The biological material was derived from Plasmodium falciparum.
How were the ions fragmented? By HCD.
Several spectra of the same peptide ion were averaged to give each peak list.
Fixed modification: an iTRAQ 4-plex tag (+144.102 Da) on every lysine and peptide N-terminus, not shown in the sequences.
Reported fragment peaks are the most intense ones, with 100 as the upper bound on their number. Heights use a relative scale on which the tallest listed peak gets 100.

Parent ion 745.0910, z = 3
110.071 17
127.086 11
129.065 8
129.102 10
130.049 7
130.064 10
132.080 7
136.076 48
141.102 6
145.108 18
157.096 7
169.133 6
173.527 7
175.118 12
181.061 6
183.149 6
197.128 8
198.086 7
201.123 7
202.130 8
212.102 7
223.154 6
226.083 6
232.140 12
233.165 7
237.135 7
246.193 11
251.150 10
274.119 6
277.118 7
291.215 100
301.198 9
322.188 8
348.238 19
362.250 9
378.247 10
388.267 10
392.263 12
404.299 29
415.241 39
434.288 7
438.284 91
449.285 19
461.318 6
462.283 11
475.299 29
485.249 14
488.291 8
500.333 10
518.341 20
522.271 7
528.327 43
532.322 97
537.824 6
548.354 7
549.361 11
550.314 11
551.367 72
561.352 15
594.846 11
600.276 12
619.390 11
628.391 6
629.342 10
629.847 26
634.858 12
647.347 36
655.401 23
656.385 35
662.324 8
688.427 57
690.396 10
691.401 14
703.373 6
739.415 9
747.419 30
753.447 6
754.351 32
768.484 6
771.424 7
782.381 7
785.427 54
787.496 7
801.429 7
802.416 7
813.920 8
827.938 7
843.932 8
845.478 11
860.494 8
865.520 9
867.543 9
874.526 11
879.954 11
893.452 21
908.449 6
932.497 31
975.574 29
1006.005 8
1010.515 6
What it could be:
1. GVNLQEFLNVTSVHLFK [99%]
PTMs: only the fixed ones
Chemical formula: C98[13C]6H165N25[15N]2O27
Calculated mass: 2232.2510 Da
Bonds covered: 16 of 16
Stretches of unproven order: none
Interpreted peaks:
- y1, 291.215
- y2, 438.284
- y3, 551.367
- y4, 688.427
- b6, 785.427
- b4, 528.327
- b3, 415.241
- b5, 656.385
- b7, 932.497
- y7, 975.574
- tag ion, 145.108
- imm(H), 110.071
- y9(2+), 594.846
- y6, 874.526
- a4, 500.333
- p-NH3(3+), 739.415
- b2, 301.198
- b1, 202.130
- y7(2+), 488.291
- y5, 787.496
- y8(2+), 537.824
- a5, 628.391